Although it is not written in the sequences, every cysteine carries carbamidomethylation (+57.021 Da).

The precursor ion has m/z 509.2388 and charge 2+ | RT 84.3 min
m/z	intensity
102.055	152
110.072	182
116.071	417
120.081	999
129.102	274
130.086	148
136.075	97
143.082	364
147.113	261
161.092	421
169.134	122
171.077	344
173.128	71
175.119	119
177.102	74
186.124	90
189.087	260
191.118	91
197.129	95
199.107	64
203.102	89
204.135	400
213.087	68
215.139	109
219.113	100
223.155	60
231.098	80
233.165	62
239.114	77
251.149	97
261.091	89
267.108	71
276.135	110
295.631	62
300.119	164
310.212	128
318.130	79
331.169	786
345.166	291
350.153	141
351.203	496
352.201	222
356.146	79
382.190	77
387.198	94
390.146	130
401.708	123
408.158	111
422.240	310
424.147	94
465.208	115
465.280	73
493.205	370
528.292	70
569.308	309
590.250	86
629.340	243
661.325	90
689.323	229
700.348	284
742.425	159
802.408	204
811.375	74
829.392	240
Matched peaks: 102.055 = immonium E | 120.081 = immonium F | 129.102 = y1-H2O | 130.086 = y1-NH3 | 147.113 = y1 | 161.092 = a2 | 171.077 = b2-H2O | 186.124 = y2-H2O | 189.087 = b2 | 204.135 = y2 | 276.135 = internal AFG | 300.119 = b3-H2O | 318.130 = b3 | 350.153 = internal MFA | 351.203 = y3 | 390.146 = internal EMF-H2O | 408.158 = internal EMF | 422.240 = y4 | 569.308 = y5 | 700.348 = y6 | 811.375 = y7-H2O | 829.392 = y7
Proposed peptides: {"STEMFAFGK": "99%"}
PTMs: none
Molecular formula: C46H68N10O14S
Cleavages seen: 7 of 8
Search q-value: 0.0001
From protein: Winged helix-turn-helix domain-containing protein (DPMN_075896, A0A9D3YKH3)
Observed mass: 1016.463 Da

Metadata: Organism of origin: Dreissena rostriformis bugensis. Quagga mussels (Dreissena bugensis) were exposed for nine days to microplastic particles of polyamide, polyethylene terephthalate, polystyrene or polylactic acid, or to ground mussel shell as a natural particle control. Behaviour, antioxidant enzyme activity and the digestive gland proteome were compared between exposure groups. The digesting enzyme was trypsin. The data come from Q Exactive HF-X.